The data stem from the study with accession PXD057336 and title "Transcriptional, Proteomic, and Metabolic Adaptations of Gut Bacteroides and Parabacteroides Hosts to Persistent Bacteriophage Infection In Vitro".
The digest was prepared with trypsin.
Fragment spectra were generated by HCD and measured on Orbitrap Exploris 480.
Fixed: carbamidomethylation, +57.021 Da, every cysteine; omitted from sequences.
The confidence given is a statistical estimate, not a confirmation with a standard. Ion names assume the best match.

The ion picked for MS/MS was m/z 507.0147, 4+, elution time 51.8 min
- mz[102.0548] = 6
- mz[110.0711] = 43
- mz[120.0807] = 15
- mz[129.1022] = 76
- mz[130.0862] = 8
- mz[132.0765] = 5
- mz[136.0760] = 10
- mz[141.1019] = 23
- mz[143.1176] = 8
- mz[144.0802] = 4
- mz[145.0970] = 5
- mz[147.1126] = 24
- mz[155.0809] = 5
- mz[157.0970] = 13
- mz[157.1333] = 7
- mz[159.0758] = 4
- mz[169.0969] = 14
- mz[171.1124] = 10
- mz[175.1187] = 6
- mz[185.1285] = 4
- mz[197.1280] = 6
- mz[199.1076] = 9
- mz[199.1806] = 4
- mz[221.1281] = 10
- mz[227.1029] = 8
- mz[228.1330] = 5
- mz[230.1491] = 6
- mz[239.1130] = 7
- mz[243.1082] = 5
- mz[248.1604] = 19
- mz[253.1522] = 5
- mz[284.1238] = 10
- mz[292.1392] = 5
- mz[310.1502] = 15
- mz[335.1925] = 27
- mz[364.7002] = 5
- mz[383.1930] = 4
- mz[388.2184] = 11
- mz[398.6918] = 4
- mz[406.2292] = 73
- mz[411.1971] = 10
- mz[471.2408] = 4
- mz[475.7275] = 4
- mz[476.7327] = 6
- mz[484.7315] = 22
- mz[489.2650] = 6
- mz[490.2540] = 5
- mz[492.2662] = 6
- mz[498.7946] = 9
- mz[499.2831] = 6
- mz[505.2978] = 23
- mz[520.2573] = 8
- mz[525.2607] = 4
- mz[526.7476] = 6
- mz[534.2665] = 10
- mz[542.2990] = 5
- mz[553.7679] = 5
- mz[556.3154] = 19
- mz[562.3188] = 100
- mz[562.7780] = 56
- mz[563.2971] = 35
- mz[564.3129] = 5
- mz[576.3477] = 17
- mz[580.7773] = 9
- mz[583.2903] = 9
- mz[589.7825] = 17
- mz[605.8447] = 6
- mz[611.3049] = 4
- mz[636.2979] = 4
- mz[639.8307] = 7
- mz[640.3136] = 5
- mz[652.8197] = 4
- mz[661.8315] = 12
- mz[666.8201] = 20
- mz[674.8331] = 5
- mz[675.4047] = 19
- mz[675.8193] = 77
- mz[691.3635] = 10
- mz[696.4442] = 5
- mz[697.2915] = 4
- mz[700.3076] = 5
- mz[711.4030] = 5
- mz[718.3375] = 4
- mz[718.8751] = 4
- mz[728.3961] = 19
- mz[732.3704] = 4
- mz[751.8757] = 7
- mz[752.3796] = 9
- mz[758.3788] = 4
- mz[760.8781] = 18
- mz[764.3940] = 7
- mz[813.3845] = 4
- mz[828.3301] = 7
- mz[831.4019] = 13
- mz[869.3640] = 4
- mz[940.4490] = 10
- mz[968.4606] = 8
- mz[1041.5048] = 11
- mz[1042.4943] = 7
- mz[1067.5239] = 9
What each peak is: y1 +K at 147.1126, y2 +T at 248.1604, y3 +S at 335.1925, y4 +A at 406.2292, y5 +V at 505.2978, y5^2+ at 253.1522, y6 +G at 562.3188, y7 +I at 675.4047, b3 +ATH at 310.1502, b4 +T at 411.1971, b8 at 831.4019, b9 +H at 968.4606, b9^2+ at 484.7315, b10 +V at 1067.5239, b10^2+ at 534.2665, b11^2+ +G at 562.7780, b12^2+ +P at 611.3049, b13^2+ +E at 675.8193, b14^2+ +I at 732.3704, b15^2+ +G at 760.8781, y1-H2O at 129.1022, y1-NH3 at 130.0862, y2-H2O at 230.1491, y4-H2O at 388.2184, b2-H2O at 155.0809, b3-H2O at 292.1392, b7-H2O at 700.3076, b8-H2O at 813.3845, b9-H2O^2+ at 475.7275, b10-H2O^2+ at 525.2607, b11-H2O^2+ at 553.7679, b13-H2O^2+ at 666.8201, b15-H2O^2+ at 751.8757, a2 at 145.0970, IG-CO internal at 143.1176, VG internal at 157.0970, TG internal at 159.0758, IG internal at 171.1124, PE-CO internal at 199.1076, PE internal at 227.1029, GVA internal at 228.1330, TH internal at 239.1130, GPE internal at 284.1238, VGPE internal at 383.1930, immonium E at 102.0548, immonium H at 110.0711, immonium Y at 136.0760, b15-H2O^2+ iso1 at 752.3796
Rank 1: ATHTGSYIHVGPEIGVASTK
Estimated probability: 99%
Explained intensity: 66%
Cleavages seen: 14 of 19
Residues whose order the peaks leave open: A1-H3, G5-I8